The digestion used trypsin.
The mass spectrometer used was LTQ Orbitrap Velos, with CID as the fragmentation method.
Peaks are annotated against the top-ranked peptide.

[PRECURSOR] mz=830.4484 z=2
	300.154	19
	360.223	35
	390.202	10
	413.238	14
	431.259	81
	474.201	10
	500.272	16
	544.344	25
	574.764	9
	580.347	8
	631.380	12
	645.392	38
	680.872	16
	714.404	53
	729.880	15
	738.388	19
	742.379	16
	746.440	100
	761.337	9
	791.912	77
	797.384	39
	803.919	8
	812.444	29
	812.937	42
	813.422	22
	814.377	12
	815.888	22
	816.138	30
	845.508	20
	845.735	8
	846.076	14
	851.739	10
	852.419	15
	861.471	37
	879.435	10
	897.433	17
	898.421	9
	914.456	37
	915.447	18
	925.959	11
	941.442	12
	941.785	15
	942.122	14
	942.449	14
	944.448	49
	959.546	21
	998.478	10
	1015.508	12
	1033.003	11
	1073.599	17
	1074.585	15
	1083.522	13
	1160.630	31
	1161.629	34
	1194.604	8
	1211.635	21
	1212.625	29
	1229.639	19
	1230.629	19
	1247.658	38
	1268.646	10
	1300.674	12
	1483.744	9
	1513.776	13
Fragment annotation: y4 (360.223), y5 (431.259), y6 (544.344), y7 (645.392), y8 (746.440), y9 (845.508), y10 (959.546), y11 (1073.599), y12 (1160.630), y13 (1247.658), y14^2+ (680.872), y15^2+ (738.388), b3 (300.154), b4 (413.238), b5 (500.272), b9 (914.456), b10 (1015.508), b12 (1229.639), b13 (1300.674), b16 (1513.776), y13-NH3 (1230.629), y15-NH3^2+ (729.880), b8-H2O (797.384), b9-NH3 (897.433), b10-NH3 (998.478), b12-H2O (1211.635), y12 iso1 (1161.629)
Proposed peptide: AIDLSSNNVTTIAGGVK
Confidence in the match: 99%
Mods: none; Explained intensity: 51%; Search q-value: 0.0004